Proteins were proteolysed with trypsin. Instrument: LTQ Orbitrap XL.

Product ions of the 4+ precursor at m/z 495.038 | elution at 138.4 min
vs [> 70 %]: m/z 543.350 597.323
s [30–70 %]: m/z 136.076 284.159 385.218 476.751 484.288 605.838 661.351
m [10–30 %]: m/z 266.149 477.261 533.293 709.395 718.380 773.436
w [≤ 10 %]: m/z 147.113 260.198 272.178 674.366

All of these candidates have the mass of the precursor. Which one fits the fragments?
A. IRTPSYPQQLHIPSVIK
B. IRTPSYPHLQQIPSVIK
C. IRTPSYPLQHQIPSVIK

Best fit: B

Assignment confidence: near certain
Peak identities: 147.113 [y(1)]; 260.198 [y(2)]; 543.350 [y(5)]; 272.178 [y(5)++]; 718.380 [b(6)]; 476.751 [b(8)++]; 533.293 [b(9)++]; 597.323 [b(10)++]; 661.351 [b(11)++]; 266.149 [int. PSV-H2O]; 284.159 [int. PSV]; 136.076 [imm. Y]